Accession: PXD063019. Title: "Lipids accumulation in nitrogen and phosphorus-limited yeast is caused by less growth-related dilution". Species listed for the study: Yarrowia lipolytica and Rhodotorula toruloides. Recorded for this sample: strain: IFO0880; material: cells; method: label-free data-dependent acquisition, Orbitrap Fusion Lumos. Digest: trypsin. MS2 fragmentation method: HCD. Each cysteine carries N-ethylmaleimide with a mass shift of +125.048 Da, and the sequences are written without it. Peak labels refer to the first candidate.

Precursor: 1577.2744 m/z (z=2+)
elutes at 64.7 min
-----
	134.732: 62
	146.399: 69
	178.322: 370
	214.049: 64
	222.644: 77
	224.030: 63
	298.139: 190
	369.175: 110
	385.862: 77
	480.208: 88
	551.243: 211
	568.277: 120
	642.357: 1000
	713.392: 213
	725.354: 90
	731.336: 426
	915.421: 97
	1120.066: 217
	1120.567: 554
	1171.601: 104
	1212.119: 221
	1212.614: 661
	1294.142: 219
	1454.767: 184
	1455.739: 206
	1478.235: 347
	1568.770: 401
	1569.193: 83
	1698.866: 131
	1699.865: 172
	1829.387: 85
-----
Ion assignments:
  642.36 y6
  1120.57 y23++ isotope
  731.34 b7
  1568.77 p-NH3++
  1212.12 y25++
  1120.07 y23++
  713.39 y7
  551.24 b6-NH3
  298.14 internal APE
  1454.77 y15
  1699.87 y17 isotope
  1698.87 y17
  568.28 b6
  369.18 internal APEA
  1171.60 y12
  915.42 b9
  480.21 b5-NH3
Candidate peptides:
1. QAPEAAYPSPPSTSAPFPSVSATQAAPPATTR: fairly confident
Modifications: none
Monoisotopic mass: 3152.5415 Da
Precursor error: -2.3 ppm
Share of listed intensity explained: 64%
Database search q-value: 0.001
From protein: non-specific serine/threonine protein kinase (FGENESH: predicted gene_13.264, A0A0K3CNL3)
Location: 46-77
Protein's organism: Rhodotorula toruloides